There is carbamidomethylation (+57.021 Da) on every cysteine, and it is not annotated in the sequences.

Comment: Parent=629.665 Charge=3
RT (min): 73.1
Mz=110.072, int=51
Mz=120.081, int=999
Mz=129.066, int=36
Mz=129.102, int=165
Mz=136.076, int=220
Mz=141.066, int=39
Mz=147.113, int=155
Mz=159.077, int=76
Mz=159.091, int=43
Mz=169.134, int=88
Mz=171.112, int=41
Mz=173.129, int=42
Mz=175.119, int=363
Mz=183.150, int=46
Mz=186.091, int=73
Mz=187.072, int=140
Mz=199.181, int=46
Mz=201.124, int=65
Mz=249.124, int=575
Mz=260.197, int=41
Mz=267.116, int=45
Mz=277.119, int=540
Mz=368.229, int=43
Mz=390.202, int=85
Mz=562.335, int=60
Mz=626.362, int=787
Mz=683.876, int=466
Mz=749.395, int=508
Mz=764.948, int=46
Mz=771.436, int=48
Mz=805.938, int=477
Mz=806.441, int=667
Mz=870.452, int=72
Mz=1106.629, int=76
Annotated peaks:
120.081,immonium F
129.066,int. GA
159.077,int. GE-CO
173.129,int. SI-CO
175.119,y1
187.072,int. GE
201.124,int. SI
249.124,a2
277.119,b2
368.229,y3-NH3
390.202,b3
562.335,y10 2+
626.362,y12 2+
683.876,y13 2+
749.395,y14 2+
771.436,y7
805.938,y15 2+
806.441,y15 2+ M+1
870.452,y16 2+
1106.629,y10-NH3
Possible peptides:
1. FELMDGAPVRGESIPIR (99%)
Modified residues: none | Chemical formula: C83H135N23O25S | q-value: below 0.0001 | From protein: Vacuolar protein sorting-associated protein 26A (LOC101247715, A0A3Q7G4Q5) | Protein positions: 233-249 | Organism: Solanum lycopersicum | Neutral mass: 1885.973 Da | Residues the ladder does not order: G6-A7, P8-R10, G11-I16

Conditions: The biological material was derived from Solanum lycopersicum. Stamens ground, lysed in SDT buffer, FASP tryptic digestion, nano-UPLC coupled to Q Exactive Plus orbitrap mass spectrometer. Sample conditions: strain: Micro-Tom; material: stamens from 10 mm floral buds. Cleaved with trypsin.